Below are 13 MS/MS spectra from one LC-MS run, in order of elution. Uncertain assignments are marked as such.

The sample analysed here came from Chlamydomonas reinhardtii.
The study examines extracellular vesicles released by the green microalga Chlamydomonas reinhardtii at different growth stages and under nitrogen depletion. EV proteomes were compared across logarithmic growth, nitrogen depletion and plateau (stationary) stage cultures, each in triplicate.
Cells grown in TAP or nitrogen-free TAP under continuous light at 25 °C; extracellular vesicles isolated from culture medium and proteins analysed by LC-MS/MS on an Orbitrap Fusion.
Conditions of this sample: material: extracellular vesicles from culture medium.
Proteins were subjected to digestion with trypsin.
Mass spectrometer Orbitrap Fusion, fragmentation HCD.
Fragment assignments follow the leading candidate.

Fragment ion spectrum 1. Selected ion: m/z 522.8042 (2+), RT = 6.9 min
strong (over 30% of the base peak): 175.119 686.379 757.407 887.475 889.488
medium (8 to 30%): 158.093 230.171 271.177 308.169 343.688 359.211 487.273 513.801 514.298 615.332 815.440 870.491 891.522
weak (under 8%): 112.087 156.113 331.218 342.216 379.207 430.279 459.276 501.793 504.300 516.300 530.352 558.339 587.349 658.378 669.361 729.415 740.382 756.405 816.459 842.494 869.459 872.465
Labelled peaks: imm. R-NH3 at 112.087 | y1-NH3 at 158.093 | y1 at 175.119 | tag ion at 230.171 | y2-NH3 at 271.177 | a1 at 331.218 | y3-NH3 at 342.216 | b1 at 359.211 | y4 at 430.279 | a2 at 459.276 | b2 at 487.273 | precursor-H2O²⁺ at 513.801 | y5 at 558.339 | b3 at 615.332 | a5 at 729.415 | b5-NH3 at 740.382 | b5 at 757.407 | a6 at 842.494 | b6 at 870.491
Leading candidate: [+229.1629]-EQQAALR, 0.90
Molecular formula: C41[13C]4H78N13[15N]O14
Matched intensity: 45%
Bonds covered: 5 of 6
Neutral mass: 1043.594 Da

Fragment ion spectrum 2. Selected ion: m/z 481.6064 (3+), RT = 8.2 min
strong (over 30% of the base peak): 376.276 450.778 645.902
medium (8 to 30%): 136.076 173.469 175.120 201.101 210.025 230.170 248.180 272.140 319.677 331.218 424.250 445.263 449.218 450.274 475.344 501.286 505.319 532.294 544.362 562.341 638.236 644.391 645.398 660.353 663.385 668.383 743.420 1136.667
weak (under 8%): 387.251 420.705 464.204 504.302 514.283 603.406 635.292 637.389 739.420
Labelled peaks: tag ion at 230.170 | b4²⁺ at 319.677 | y1 at 376.276 | b6²⁺ at 420.705 | b2 at 424.250 | b7²⁺ at 449.218 | y2 at 475.344 | y4 at 603.406
Leading candidate: [+229.1629]-GHVDSDGAVK[+229.1629], 0.90
Molecular formula: C56[13C]8H105N15[15N]2O20
Matched intensity: 20%
Bonds covered: 6 of 9
Taxon: Chlamydomonas reinhardtii
Neutral mass: 1441.797 Da

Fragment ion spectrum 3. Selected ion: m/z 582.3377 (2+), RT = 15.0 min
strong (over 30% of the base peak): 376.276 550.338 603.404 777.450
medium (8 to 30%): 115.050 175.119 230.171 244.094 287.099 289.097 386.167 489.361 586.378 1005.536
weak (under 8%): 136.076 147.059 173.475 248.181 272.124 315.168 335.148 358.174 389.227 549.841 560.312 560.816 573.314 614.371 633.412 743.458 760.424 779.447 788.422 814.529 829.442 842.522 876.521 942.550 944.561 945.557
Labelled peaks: y1 at 175.119 | tag ion at 230.171 | precursor-CH4SO²⁺ at 550.338 | b5 at 743.458 | y7-NH3 at 788.422 | a6 at 814.529 | b6 at 842.522
Leading candidate: [+229.1629]-EIITGVM[+15.9949]R, 0.45
Neutral mass: 1162.661 Da

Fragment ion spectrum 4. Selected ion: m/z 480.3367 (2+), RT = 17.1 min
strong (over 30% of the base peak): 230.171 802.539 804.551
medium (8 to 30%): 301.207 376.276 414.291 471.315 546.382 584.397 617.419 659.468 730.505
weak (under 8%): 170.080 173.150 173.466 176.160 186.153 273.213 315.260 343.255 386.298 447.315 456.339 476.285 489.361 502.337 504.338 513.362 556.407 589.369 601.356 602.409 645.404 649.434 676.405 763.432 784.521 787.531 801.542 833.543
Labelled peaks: none
Leading candidate: unidentified
Neutral mass: 958.659 Da

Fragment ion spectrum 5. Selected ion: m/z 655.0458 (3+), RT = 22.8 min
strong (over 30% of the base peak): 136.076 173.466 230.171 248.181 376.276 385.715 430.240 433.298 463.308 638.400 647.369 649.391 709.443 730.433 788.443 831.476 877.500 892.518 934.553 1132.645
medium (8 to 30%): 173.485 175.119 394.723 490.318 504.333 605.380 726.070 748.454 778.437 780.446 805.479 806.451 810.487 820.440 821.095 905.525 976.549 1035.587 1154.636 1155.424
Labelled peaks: y1 at 175.119 | tag ion at 230.171 | y6 at 638.400 | y7 at 709.443 | b6 at 730.433 | b7 at 831.476 | y10 at 934.553 | y11 at 1035.587 | y12 at 1132.645
Leading candidate: [+229.1629]-AALSSATPTGPAAGPLPVR, 0.90
Molecular formula: C84[13C]4H148N23[15N]O26
Matched intensity: 25%
Bonds covered: 7 of 18
Taxon: Chlamydomonas reinhardtii
Neutral mass: 1962.116 Da

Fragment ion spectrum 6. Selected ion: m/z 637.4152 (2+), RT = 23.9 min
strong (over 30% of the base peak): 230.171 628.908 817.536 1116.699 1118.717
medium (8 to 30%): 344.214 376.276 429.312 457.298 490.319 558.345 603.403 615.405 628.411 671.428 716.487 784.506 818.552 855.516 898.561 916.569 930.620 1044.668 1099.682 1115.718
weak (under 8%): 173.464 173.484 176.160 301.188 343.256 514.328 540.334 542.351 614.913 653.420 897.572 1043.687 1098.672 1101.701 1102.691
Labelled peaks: tag ion at 230.171 | b1 at 344.214 | y1 at 376.276 | b2 at 457.298 | y2 at 490.319 | b3-H2O at 540.334 | b3 at 558.345 | y3 at 603.403 | precursor-H2O²⁺ at 628.411 | precursor-NH3²⁺ at 628.908 | b4-H2O at 653.420 | b4 at 671.428 | y4 at 716.487 | y5 at 817.536 | b6 at 898.561 | y6 at 930.620
Leading candidate: [+229.1629]-NLTILNK[+229.1629], 0.95
Molecular formula: C52[13C]8H106N12[15N]2O15
Matched intensity: 54%
Bonds covered: 6 of 6
Taxon: Chlamydomonas reinhardtii
Neutral mass: 1272.816 Da

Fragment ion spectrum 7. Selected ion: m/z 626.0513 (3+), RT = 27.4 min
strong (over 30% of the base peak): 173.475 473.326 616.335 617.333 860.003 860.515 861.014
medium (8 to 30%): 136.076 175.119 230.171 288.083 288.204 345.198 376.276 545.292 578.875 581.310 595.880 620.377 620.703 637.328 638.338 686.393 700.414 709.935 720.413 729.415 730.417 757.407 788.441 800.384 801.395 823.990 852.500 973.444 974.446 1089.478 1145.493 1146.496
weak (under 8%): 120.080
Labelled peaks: tag ion at 230.171 | b1 at 345.198 | y1 at 376.276 | b6²⁺ at 578.875 | y6²⁺ at 595.880 | precursor-NH3³⁺ at 620.377 | b4 at 686.393 | b8²⁺ at 700.414 | y8²⁺ at 709.935 | y4 at 720.413
Leading candidate: [+229.1629]-DLLDK[+229.1629]LNETK[+229.1629], 0.85
Molecular formula: C75[13C]12H149N16[15N]3O25
Matched intensity: 19%
Bonds covered: 6 of 9
Neutral mass: 1875.132 Da

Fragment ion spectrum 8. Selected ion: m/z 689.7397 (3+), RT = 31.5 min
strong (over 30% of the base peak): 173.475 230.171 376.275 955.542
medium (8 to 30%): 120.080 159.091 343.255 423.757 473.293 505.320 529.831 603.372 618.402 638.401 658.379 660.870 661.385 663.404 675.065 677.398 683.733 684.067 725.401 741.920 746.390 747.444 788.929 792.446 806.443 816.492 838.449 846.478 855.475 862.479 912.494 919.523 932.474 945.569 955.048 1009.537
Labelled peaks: imm. F at 120.080 | imm. W at 159.091 | tag ion at 230.171 | b1 at 343.255 | y1 at 376.275 | y3 at 663.404 | y7²⁺ at 677.398 | precursor-H2O³⁺ at 683.733 | precursor-NH3³⁺ at 684.067 | y8²⁺ at 741.920 | y4 at 792.446 | y9²⁺ at 806.443 | b10²⁺ at 846.478
Leading candidate: [+229.1629]-LLEEGFK[+229.1629]EWTK[+229.1629], 0.85
Molecular formula: C89[13C]12H158N17[15N]3O25
Matched intensity: 27%
Bonds covered: 7 of 10
Taxon: Chlamydomonas reinhardtii
Neutral mass: 2066.197 Da

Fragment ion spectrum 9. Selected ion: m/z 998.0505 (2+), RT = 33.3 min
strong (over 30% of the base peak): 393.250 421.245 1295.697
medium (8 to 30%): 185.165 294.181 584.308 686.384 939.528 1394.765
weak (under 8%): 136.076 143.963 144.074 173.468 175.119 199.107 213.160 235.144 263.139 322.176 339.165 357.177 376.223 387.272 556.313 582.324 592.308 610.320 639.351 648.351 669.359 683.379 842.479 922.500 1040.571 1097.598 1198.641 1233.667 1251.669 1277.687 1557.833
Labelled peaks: none
Leading candidate: unidentified
Neutral mass: 1994.086 Da

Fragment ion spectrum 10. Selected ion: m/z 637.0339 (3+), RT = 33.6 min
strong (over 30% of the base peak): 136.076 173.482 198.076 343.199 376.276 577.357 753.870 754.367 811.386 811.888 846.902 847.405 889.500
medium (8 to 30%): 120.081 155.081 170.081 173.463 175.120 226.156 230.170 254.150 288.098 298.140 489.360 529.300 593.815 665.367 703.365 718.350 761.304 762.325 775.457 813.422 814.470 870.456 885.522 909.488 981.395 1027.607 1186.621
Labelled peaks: none
Leading candidate: no confident match
Neutral mass: 1908.080 Da

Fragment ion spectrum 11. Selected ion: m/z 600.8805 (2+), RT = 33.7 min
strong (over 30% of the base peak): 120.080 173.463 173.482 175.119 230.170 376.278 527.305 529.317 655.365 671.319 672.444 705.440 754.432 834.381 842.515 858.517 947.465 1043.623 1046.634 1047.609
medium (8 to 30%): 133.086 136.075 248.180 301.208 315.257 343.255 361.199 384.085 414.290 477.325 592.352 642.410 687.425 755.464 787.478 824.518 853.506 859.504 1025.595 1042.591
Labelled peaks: y1 at 175.119 | tag ion at 230.170 | a1 at 315.257 | b1 at 343.255 | b2 at 414.290 | b3 at 529.317 | b4 at 642.410 | y6 at 672.444 | y7 at 787.478 | b6-H2O at 824.518 | b6 at 842.515 | y8 at 858.517
Leading candidate: [+229.1629]-IADILSLAR, 0.90
Molecular formula: C51[13C]4H98N13[15N]O15
Matched intensity: 32%
Bonds covered: 6 of 8
Taxon: Chlamydomonas reinhardtii
Neutral mass: 1199.746 Da

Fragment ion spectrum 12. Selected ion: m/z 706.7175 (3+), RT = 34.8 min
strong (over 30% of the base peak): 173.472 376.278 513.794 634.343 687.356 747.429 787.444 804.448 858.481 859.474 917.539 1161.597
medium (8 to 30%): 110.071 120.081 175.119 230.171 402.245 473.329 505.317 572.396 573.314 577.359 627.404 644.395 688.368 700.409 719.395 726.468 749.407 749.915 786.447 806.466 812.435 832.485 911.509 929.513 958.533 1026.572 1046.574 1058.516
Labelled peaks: imm. F at 120.081 | y1 at 175.119 | tag ion at 230.171 | y3 at 402.245 | b3 at 634.343 | y6 at 700.409 | b4 at 747.429 | b5-H2O at 786.447 | y7 at 787.444 | b5 at 804.448 | y8 at 858.481 | b6 at 917.539 | b7 at 1046.574 | b8 at 1161.597
Leading candidate: [+229.1629]-FQELGIEDVASQVANLR, 0.99
Molecular formula: C90[13C]4H153N24[15N]O30
Matched intensity: 50%
Bonds covered: 11 of 16
Taxon: Chlamydomonas reinhardtii
Neutral mass: 2117.131 Da

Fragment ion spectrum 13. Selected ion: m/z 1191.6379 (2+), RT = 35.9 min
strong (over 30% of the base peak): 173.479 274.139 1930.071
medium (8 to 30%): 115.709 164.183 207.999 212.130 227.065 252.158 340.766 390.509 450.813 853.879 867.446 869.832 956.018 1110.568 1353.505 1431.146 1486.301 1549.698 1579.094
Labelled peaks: none
Leading candidate: unknown
Neutral mass: 2381.261 Da